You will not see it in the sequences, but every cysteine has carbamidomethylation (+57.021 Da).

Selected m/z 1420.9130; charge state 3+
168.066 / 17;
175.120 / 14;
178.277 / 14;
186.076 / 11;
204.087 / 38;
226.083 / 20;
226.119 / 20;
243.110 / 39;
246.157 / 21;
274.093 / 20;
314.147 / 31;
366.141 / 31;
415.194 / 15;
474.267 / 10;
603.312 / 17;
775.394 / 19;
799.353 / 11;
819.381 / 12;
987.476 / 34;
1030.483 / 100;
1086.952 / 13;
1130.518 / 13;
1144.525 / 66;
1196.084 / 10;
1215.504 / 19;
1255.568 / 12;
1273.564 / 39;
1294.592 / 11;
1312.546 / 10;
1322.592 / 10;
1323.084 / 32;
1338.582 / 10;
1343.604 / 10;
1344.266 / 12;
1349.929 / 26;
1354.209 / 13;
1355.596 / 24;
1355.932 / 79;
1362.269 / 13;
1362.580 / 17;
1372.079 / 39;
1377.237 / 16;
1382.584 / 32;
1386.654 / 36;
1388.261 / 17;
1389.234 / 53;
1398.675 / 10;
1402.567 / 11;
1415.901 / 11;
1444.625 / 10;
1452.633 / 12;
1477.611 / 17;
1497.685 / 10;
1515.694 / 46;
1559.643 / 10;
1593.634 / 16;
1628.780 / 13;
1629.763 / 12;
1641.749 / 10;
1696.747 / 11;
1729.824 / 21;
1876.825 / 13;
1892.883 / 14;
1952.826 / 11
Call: NQATSATSEKDNDDDQS(ph)DKGT(ph)YTIELENPNSEEVEAR, probability 65%; or NQATSATS(ph)EKDNDDDQS(ph)DKGTYTIELENPNSEEVEAR, probability 5%
The peaks do not settle the modification site.
Marked peaks, taking the likeliest candidate:
175.120  y1
246.157  y2
474.267  y4
603.312  y5
819.381  y7
1030.483  y9
1144.525  y10
1273.564  y11
1386.654  y12
1515.694  y13
1628.780  y14
1729.824  y15
1892.883  y16
243.110  b2
314.147  b3
415.194  b4
1362.580  b13
1477.611  b14
1255.568  y11-H2O
1497.685  y13-H2O
226.083  b2-NH3
1388.261  precursor-H3PO4 3+
1629.763  y14 13C

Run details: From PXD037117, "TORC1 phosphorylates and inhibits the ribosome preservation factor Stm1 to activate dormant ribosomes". Species listed for the study: Saccharomyces cerevisiae and Homo sapiens. Spectra were acquired on Orbitrap Fusion Lumos.